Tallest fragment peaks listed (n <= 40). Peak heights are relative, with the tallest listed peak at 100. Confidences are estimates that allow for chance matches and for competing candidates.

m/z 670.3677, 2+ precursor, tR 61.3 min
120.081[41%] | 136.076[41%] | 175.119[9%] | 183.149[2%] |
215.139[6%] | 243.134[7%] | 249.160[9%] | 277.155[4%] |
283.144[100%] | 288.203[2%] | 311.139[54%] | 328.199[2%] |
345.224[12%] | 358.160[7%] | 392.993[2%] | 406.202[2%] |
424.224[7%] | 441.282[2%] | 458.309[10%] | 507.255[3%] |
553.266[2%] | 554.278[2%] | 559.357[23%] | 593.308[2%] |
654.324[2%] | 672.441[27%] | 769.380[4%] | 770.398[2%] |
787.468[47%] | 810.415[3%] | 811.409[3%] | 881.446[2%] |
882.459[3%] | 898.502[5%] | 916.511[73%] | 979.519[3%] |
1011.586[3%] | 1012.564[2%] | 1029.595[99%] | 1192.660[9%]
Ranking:
  FYLEN[Deamidated]LTLGIR (prob. 99%)
Monoisotopic mass: 1338.7184 Da
Error: +1.9 ppm
Backbone bonds with an ion: 10 of 10
Measured neutral mass: 1338.721 Da
Ions assigned:
175.119,y1
288.203,y2
345.224,y3
458.309,y4
559.357,y5
672.441,y6
787.468,y7
916.511,y8
1029.595,y9
1192.660,y10
311.139,b2
424.224,b3
553.266,b4
328.199,y3-NH3
441.282,y4-NH3
898.502,y8-H2O
1011.586,y9-H2O
1012.564,y9-NH3
283.144,a2
215.139,internal LT
243.134,internal LE
249.160,internal YL-CO
277.155,internal YL
358.160,internal LEN[Deamidated]
120.081,Imm-F
136.076,Imm-Y

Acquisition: The sample comes from Homo sapiens. Digestion protease: trypsin. Fragmentation type: HCD.